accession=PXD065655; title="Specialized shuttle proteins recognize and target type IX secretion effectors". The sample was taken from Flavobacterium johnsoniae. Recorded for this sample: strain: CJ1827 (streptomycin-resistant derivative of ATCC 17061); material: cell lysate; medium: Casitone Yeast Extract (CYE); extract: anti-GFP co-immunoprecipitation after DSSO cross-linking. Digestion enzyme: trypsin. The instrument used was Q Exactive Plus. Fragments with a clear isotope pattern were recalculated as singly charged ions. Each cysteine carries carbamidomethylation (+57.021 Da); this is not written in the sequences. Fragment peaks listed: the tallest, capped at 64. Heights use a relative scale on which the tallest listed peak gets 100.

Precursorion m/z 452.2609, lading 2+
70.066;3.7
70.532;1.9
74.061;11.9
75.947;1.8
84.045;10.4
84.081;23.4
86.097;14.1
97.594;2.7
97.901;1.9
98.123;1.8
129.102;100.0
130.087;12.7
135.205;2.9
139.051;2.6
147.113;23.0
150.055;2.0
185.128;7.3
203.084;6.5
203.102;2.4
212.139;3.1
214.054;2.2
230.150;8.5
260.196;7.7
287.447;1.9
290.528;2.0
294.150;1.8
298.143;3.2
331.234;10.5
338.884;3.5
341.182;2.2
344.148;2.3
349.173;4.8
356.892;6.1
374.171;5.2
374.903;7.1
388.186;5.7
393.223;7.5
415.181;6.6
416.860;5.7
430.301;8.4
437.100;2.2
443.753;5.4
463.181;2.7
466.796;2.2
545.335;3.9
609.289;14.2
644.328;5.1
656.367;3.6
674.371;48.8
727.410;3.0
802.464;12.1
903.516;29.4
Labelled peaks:
y1 +K: 147.113
y2 +L: 260.196
y3 +A: 331.234
y4 +V: 430.301
y5 +D: 545.335
y6 +E: 674.371
y7 +K: 802.464
b2 +TK: 230.150
b6: 644.328
y1-H2O: 129.102
y1-NH3: 130.087
y6-H2O: 656.367
y7-NH3²⁺: 393.223
b2-H2O: 212.139
b3-H2O: 341.182
a1: 74.061
parent-NH3²⁺: 443.753
parent: 903.516
internal EDVA: 415.181
imm(E-H2O): 84.045
imm(K-NH3): 84.081
imm(L/I): 86.097
Rank 1: TKEDVALK (99%)
Calculated mass: 902.5073 Da
Error: -0.1 ppm
Share of listed intensity explained: 76%
From protein: Outer membrane protein TolC (SAMN05444388_102476, A0A1M5JCZ8)
Residues: 137-144
Species: Flavobacterium johnsoniae
Observed mass: 902.507 Da
Order not shown by the fragments: none